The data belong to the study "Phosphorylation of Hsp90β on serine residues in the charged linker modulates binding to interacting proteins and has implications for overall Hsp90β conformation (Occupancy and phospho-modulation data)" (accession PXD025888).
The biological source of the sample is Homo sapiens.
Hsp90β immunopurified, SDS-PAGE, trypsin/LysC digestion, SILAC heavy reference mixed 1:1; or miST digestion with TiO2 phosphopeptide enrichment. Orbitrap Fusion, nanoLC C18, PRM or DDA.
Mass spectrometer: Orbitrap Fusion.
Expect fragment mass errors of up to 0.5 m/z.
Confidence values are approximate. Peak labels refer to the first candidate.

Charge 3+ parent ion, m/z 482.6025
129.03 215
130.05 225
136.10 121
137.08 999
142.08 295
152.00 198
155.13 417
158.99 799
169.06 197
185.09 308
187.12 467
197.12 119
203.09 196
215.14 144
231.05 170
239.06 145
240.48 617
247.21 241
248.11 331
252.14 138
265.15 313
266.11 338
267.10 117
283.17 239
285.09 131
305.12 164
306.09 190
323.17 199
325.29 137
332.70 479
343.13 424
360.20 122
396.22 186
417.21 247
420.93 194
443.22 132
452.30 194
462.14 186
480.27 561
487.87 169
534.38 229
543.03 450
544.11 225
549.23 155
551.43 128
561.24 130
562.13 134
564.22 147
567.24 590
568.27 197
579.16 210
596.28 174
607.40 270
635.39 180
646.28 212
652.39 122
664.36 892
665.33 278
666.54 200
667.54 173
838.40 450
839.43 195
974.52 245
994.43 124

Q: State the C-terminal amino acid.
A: Lysine [K].

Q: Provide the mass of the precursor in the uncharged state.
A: In daltons, 1444.786, from (m/z − 1.00728) × 3.

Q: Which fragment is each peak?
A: y1 155.13 | y2 283.17 | y2^2 142.08 | y3 396.22 | y5 652.39 | y7 838.40 | y8 974.52 | y8^2 487.87 | b2 215.14 | b11^2 646.28 | y1-H2O 137.08 | y2-H2O 265.15 | y2-NH3 266.11 | b2-H2O 197.12 | a2 187.12 | y7+i 839.43

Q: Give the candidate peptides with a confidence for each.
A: LTEQK[Label:13C(6)15N(2)]GEQQIQK[Label:13C(6)15N(2)] (prob. 99%)

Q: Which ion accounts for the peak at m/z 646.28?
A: m/z 646.28 is due to b11^2, that is, the first 11 residues (LTEQKGEQQIQ), charge 2+.